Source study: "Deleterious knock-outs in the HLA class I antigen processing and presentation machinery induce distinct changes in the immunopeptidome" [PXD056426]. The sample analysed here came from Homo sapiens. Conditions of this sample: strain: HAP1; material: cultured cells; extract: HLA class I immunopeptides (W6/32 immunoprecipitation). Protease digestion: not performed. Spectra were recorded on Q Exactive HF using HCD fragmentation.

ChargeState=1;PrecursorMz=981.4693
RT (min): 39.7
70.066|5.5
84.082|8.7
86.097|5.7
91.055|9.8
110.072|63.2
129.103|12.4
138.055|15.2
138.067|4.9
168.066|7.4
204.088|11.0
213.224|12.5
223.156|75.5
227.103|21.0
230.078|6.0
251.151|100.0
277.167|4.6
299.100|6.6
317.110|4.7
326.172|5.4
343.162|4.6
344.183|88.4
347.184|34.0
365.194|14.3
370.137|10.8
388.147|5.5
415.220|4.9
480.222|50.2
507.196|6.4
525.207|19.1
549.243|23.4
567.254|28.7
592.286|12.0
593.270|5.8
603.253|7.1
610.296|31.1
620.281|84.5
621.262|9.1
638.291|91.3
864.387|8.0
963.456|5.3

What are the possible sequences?
HINDSAPEV
How sure: 99%
Not ruled out: none

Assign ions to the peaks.
m/z 70.066: P immonium
m/z 86.097: L/I immonium
m/z 110.072: H immonium
m/z 223.156: a2
m/z 227.103: int(PE)
m/z 230.078: int(ND)
m/z 251.151: b2
m/z 299.100: int(NDS-H2O)
m/z 317.110: int(NDS)
m/z 326.172: y3-H2O
m/z 343.162: int(IND)
m/z 344.183: y3
m/z 365.194: b3
m/z 388.147: int(NDSA)
m/z 415.220: y4
m/z 480.222: b4
m/z 549.243: b5-H2O
m/z 567.254: b5
m/z 610.296: a6
m/z 620.281: b6-H2O
m/z 621.262: b6-NH3
m/z 638.291: b6
m/z 864.387: b8
m/z 963.456: precursor-H2O

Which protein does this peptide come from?
Cytoskeleton-associated protein 5 (CKAP5, Q14008), residues 447 to 455.

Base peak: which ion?
m/z 251.151 represents b2, namely the first 2 residues (HI), charge 1+.